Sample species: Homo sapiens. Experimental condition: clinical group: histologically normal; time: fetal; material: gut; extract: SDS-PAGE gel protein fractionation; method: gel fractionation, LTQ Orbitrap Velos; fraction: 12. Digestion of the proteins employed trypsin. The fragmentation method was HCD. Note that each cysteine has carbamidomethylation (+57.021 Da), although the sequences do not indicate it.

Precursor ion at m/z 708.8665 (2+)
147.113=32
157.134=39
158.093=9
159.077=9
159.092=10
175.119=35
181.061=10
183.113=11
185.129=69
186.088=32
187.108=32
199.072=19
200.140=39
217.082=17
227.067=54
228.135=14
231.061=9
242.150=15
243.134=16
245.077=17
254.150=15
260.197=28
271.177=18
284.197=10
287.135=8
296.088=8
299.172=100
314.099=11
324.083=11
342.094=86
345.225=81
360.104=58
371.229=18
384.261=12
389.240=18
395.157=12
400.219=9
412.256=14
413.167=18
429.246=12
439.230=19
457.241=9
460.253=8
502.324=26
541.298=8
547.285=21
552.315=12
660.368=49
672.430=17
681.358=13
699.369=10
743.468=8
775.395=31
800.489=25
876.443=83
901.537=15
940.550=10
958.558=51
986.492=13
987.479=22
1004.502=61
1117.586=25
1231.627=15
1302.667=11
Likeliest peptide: IANLQTDLSDGLR isolated at M+1 [0.90]
Chemical formula: C59H102N18O22
Intensity explained: 55%
Cleavages seen: 11 of 12
Source protein: Filamin-A (FLNA, P21333)
Protein positions: 64-76
Stretches of unproven order: G11-L12
Interpreted peaks:
* 175.119 = y1
* 345.225 = y3
* 460.253 = y4
* 547.285 = y5
* 660.368 = y6
* 775.395 = y7
* 876.443 = y8
* 1004.502 = y9
* 1117.586 = y10
* 1231.627 = y11
* 1302.667 = y12
* 185.129 = b2
* 299.172 = b3
* 412.256 = b4
* 158.093 = y1-17
* 986.492 = y9-18
* 987.479 = y9-17
* 157.134 = a2
* 271.177 = a3
* 384.261 = a4
* 699.369 = parent-18^2
* 186.088 = internal AN
* 199.072 = internal TD-18
* 200.140 = internal NL-28
* 217.082 = internal TD
* 228.135 = internal NL
* 242.150 = internal LQ
* 457.241 = internal NLQT